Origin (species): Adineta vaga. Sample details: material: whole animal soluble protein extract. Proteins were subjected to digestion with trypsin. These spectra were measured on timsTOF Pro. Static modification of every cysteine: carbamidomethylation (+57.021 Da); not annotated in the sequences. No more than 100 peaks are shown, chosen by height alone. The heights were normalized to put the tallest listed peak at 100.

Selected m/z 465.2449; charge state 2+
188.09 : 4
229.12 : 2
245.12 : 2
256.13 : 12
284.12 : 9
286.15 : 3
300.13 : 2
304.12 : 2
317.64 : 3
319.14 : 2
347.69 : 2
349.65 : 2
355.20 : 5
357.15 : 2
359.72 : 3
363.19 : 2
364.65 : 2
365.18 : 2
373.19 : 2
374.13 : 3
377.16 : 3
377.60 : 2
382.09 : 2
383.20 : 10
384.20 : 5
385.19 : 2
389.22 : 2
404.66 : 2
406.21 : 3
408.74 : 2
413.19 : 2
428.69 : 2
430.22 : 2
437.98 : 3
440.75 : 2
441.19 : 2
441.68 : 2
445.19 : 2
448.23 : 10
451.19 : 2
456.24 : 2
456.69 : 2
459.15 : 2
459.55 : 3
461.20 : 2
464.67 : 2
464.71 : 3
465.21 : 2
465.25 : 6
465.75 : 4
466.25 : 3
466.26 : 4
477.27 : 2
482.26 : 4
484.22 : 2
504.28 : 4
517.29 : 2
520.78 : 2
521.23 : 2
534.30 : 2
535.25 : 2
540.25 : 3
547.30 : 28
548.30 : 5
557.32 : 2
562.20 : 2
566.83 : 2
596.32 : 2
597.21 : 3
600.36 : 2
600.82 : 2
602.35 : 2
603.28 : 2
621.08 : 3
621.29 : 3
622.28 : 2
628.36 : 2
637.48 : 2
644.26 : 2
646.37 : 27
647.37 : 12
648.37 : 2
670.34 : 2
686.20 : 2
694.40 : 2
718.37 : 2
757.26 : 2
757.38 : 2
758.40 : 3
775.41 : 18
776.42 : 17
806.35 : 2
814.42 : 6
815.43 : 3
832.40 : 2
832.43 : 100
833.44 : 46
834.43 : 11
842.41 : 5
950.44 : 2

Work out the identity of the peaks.
448.23 [y3]; 547.30 [y4]; 646.37 [y5]; 775.41 [y6]; 832.43 [y7]; 284.12 [b3]; 383.20 [b4]; 482.26 [b5]; 245.12 [y2-17]; 430.22 [y3-18]; 628.36 [y5-18]; 814.42 [y7-18]; 365.18 [b4-18]; 256.13 [a3]; 355.20 [a4]; 456.24 [prec-18^2]; 384.20 [b4 13C]; 548.30 [y4 13C]; 647.37 [y5 13C]; 648.37 [y5 13C2]; 776.42 [y6 13C]; 815.43 [y7-18 13C]; 833.44 [y7 13C]

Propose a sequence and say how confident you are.
- PGEVVWSR	99%

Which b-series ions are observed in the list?
b3, b4 and b5.

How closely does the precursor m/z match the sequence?
Calculated m/z: 465.2456; error: -1.5 ppm.